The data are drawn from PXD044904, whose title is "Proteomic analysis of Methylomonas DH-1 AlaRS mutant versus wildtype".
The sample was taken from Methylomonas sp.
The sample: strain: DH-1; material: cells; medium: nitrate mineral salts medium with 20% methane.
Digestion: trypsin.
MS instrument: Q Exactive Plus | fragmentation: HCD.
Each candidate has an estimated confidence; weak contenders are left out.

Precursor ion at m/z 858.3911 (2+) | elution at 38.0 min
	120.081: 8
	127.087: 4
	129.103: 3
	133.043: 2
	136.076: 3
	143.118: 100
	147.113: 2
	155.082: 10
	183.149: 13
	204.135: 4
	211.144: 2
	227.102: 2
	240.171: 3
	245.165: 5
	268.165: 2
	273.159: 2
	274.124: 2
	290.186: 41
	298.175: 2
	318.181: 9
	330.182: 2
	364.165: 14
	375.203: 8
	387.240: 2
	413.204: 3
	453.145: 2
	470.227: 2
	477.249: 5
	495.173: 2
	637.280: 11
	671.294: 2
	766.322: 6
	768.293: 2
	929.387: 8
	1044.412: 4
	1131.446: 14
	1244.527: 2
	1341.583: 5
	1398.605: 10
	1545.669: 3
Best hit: (+57.02)-IFGPISDYEC(+57.02)LC(+57.02)GK
Match confidence: probable, 85%
Modified residues: carbamidomethylation on the N-terminus, carbamidomethylation on C10 and carbamidomethylation on C12
Chemical formula: C75H114N18O24S2
Calculated monoisotopic mass: 1714.7695 Da
Intensity explained: 94%
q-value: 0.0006
Observed mass: 1714.768 Da
Stretches of unproven order: none
Interpreted peaks: a1 = 143.118 | a2 = 290.186 | y9 = 1131.446 | y3 = 364.165 | PI-28 internal = 183.149 | y5 = 637.280 | y12 = 1398.605 | GP internal = 155.082 | b2 = 318.181 | Imm-F = 120.081 | y7 = 929.387 | b3 = 375.203 | y6 = 766.322 | y11 = 1341.583 | y4 = 477.249 | GP-28 internal = 127.087 | y2 = 204.135 | y8 = 1044.412 | y1-18 = 129.103 | Imm-Y = 136.076 | PISD internal = 413.204 | y13 = 1545.669 | y10 = 1244.527 | PI internal = 211.144 | GPI internal = 268.165 | C(+57.02)L internal = 274.124 | y1 = 147.113 | YEC(+57.02) internal = 453.145 | Imm-C(cam) = 133.043 | PIS internal = 298.175 | SDYE internal = 495.173 | y11(2+) = 671.294